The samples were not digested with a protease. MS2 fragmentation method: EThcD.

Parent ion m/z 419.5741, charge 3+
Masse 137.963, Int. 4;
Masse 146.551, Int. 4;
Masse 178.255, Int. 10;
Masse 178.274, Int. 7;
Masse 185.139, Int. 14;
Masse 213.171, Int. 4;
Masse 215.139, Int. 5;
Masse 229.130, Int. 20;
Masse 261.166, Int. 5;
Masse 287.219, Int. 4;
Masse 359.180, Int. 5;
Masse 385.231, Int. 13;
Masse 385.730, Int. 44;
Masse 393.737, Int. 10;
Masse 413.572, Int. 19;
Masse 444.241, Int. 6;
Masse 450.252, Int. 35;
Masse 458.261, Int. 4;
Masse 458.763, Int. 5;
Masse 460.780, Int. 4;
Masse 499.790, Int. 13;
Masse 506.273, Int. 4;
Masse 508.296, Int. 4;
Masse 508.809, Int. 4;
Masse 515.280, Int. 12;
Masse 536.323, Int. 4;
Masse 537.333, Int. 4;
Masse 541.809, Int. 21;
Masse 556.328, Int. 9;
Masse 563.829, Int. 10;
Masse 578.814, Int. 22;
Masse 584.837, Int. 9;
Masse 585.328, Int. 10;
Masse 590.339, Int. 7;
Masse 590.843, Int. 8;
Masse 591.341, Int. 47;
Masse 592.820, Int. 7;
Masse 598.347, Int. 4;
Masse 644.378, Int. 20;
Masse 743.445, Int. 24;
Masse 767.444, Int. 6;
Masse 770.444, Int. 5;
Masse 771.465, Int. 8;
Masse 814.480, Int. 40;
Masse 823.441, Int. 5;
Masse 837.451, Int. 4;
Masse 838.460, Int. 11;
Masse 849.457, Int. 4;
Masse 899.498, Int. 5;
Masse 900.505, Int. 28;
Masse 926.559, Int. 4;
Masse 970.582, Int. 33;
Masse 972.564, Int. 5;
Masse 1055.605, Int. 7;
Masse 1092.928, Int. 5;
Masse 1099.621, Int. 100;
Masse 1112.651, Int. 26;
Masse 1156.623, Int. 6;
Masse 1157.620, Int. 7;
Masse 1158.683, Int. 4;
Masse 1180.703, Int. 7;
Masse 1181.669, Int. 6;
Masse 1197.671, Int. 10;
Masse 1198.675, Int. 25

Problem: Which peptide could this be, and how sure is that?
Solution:
1. EIVERVARER (almost certain, 99%)

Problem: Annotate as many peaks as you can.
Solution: 215.139: a2, 385.231: y6-NH3++, 385.730: z6++, 393.737: y6++, 413.572: prec-H2O+++, 444.241: z3, 450.252: z7++, 458.261: y7++, 458.763: y7++ iso1, 499.790: z8++, 515.280: z4, 541.809: b9++, 556.328: z9++, 644.378: c5, 743.445: c6, 770.444: z6, 771.465: z6+H, 814.480: c7, 899.498: z7, 900.505: z7+H, 970.582: c8, 1099.621: c9, 1112.651: z9+H

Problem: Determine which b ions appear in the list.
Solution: b9.

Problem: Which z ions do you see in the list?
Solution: z3, z4, z6, z7, z8 and z9.

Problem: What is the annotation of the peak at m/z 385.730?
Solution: That peak, m/z 385.730, is z6++: the last 6 residues (RVARER), charge 2+.